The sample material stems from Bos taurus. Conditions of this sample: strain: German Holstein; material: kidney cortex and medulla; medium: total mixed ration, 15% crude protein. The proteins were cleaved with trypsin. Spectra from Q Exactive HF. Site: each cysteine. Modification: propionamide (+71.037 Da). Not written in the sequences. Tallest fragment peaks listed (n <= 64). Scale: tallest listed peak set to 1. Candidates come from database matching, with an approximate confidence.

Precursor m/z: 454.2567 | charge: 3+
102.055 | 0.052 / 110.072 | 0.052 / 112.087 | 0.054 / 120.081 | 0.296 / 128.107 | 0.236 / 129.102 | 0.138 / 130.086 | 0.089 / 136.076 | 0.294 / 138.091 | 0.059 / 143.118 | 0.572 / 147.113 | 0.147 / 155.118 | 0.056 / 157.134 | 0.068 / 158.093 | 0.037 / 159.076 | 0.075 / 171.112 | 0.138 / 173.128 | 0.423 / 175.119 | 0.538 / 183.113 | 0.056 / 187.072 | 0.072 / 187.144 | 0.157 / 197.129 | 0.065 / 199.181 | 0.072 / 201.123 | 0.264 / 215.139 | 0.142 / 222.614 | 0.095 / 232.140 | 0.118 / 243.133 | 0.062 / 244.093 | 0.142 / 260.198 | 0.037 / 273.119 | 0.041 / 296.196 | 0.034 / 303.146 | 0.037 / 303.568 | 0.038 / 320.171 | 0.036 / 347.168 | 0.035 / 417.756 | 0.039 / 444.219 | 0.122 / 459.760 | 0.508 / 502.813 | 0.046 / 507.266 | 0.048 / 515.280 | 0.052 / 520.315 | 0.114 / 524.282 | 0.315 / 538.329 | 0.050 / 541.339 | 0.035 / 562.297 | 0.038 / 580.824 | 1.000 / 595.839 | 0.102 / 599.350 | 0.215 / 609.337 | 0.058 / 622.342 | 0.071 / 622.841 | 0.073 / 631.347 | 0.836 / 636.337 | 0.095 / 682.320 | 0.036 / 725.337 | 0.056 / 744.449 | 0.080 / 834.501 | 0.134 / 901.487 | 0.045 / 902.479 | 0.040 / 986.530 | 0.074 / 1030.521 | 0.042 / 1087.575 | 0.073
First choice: VTLEYRPVIDR (secure, 99%)
Modified residues: none | Chemical formula: C61H101N17O18 | Explained intensity: 59% | Bond coverage: 6 of 10 | Organism: Bos taurus | Measured neutral mass: 1359.748 Da | Order not shown by the fragments: Y5-R6, P7-D10
Fragment ions: 580.824 [y9^2], 631.347 [y10^2], 175.119 [y1], 459.760 [y7^2], 173.128 [a2], 524.282 [y8^2], 136.076 [imm. Y], 201.123 [b2], 599.350 [y5], 187.144 [int(TL-28)], 215.139 [int(TL)], 622.841 [y10-18^2+i], 622.342 [y10-18^2], 197.129 [int(PV)], 243.133 [int(LE)], 183.113 [b2-18], 112.087 [imm. R-17], 515.280 [y8-18^2], 102.055 [imm. E], 901.487 [y7-17], 1030.521 [y8-17], 273.119 [y2-17], 562.297 [int(LEYR)], 158.093 [y1-17], 320.171 [int(YR)], 296.196 [b3-18]